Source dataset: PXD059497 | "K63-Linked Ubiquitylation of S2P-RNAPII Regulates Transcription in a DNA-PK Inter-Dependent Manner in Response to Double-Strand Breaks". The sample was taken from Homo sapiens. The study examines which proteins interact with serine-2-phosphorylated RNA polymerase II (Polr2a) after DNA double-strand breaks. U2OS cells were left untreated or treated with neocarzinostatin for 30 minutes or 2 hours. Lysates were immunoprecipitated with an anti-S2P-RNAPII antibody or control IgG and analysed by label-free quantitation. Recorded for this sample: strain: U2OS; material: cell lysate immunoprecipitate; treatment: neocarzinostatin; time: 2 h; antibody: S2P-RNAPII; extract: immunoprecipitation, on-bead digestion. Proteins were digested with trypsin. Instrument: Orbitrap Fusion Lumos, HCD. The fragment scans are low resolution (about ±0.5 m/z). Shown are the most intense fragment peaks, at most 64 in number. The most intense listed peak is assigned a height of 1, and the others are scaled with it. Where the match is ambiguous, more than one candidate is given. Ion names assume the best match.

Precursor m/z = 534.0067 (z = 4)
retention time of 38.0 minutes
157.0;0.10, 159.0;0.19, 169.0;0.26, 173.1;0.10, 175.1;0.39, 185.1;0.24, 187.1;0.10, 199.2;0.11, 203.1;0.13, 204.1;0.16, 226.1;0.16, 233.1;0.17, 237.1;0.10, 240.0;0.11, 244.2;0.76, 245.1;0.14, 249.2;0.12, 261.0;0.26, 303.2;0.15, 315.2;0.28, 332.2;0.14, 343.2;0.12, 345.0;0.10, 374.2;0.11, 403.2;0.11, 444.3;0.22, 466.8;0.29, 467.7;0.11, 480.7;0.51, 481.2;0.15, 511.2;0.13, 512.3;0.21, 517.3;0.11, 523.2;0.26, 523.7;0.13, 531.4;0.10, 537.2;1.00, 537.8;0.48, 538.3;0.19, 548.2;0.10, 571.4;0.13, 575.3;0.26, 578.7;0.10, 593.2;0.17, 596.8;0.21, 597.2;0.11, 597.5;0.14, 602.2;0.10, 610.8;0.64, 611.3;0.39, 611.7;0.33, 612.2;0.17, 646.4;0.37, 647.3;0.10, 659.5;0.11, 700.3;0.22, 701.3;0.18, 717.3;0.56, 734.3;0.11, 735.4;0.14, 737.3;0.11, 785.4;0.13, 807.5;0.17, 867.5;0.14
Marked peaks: 244.2 is y2; 315.2 is y3; 444.3 is y4; 575.3 is y5; 646.4 is y6; 717.3 is y7; 700.3 is b5; 480.7 is b7(2+); 537.2 is b8(2+); 610.8 is b9(2+); 659.5 is b10(2+); 647.3 is y6 13C
Best candidate: KC[Carbamidomethyl]C[Carbamidomethyl]NHPYLFPVAAMEAPK
P(correct): 99%
Lower-ranked matches: none found
PTMs: carbamidomethylation on C2 and carbamidomethylation on C3 | Elemental formula: C95H145N25O25S3 | Mass error: -1.3 ppm | Bond coverage: 11 of 17 | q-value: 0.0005 | Order taken from the database: K1-H5, P6-Y7, P17-K18